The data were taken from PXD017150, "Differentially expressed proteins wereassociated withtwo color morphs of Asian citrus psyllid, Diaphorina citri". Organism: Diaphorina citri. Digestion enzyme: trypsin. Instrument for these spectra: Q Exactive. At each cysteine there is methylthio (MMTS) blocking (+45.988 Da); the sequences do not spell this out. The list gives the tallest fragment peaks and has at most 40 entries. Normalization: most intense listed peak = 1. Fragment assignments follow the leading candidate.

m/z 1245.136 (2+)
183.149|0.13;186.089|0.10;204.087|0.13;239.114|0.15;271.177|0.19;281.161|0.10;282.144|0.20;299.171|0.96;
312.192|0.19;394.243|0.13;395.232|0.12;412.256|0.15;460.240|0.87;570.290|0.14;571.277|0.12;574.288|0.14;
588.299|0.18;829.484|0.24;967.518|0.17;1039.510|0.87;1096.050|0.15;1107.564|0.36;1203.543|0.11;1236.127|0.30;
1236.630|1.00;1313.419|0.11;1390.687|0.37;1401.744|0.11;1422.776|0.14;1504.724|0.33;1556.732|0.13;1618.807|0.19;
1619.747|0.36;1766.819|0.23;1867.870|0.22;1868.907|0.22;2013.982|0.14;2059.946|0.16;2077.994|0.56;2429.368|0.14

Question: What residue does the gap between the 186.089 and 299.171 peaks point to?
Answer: Here the gap is 113.082, a match for leucine or isoleucine (L/I) with its residue mass of 113.084.

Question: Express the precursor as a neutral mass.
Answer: 2488.257 Da, which is the difference m/z − 1.00728 multiplied by 2.

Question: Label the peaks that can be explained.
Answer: 460.240 [y4], 588.299 [y5 +Q], 829.484 [y7 +KI], 1107.564 [y9 +YD], 1390.687 [y12 +PAD], 1504.724 [y13 +N], 1619.747 [y14 +D], 1766.819 [y15 +F], 1867.870 [y16 +T], 2077.994 [y18 +PL], 1039.510 [y18++], 1096.050 [y19++ +L], 186.089 [b2 +QG], 299.171 [b3 +L], 412.256 [b4 +L], 570.290 [y5-H2O], 571.277 [y5-NH3], 281.161 [b3-H2O], 282.144 [b3-NH3], 394.243 [b4-H2O], 395.232 [b4-NH3], 967.518 [b9-H2O], 271.177 [a3], 1236.127 [p-H2O++], 1236.630 [p-NH3++], 312.192 [int. PLT], 574.288 [int. PLTFD]

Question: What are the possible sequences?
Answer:
  QGLLPLTFDNPADYDKIQPTDK | 0.99

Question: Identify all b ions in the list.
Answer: b2, b3 and b4.